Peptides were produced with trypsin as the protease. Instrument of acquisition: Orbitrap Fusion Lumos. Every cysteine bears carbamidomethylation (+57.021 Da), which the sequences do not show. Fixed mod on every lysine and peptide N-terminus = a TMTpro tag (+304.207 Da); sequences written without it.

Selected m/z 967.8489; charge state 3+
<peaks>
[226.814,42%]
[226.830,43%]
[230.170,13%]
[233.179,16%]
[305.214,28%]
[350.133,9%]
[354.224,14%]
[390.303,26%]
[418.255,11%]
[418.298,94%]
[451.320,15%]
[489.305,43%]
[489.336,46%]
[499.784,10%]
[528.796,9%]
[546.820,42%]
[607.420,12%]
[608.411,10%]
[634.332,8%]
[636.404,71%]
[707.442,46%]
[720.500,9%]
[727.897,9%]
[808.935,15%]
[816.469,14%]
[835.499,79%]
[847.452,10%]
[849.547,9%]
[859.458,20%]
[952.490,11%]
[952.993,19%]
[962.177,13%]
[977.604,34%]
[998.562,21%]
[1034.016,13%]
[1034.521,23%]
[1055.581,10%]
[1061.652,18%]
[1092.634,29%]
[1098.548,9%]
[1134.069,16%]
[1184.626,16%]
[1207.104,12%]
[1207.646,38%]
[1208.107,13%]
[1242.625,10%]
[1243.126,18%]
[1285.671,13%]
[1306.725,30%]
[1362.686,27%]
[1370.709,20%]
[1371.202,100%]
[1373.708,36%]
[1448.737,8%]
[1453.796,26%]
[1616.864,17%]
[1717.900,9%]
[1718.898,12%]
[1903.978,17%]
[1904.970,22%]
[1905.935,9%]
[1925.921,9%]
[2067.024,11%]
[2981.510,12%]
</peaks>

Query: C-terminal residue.
It is arginine (R).

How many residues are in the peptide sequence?
Peptide length = 19 residues.

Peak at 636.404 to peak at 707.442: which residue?
Taking the difference yields 71.038, in agreement with alanine (A), residue mass 71.037.

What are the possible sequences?
1. LAFAQYGETYFVDDQEIKR | 99%

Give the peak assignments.
y2 = 607.420, y3 = 720.500, y4 = 849.547, y5 = 977.604, y5²⁺ = 489.305, y6 = 1092.634, y6²⁺ = 546.820, y8 = 1306.725, y9 = 1453.796, y10 = 1616.864, y10²⁺ = 808.935, y11 = 1717.900, y11²⁺ = 859.458, y13 = 1903.978, y13²⁺ = 952.490, y14 = 2067.024, y14²⁺ = 1034.016, y17²⁺ = 1207.104, y18²⁺ = 1242.625, b1 = 418.298, b2 = 489.336, b3 = 636.404, b4 = 707.442, b5 = 835.499, b6 = 998.562, b7 = 1055.581, b8 = 1184.626, b9 = 1285.671, b10 = 1448.737, a1 = 390.303, a3 = 608.411, precursor-NH3³⁺ = 962.177, int YGE = 350.133, cleaved tag = 305.214, y13²⁺ M+1 = 952.993, y14²⁺ M+1 = 1034.521, y18²⁺ M+1 = 1243.126, y11 M+1 = 1718.898, y13 M+1 = 1904.970

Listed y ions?
y2, y3, y4, y5, y6, y8, y9, y10, y11, y13, y14, y17 and y18.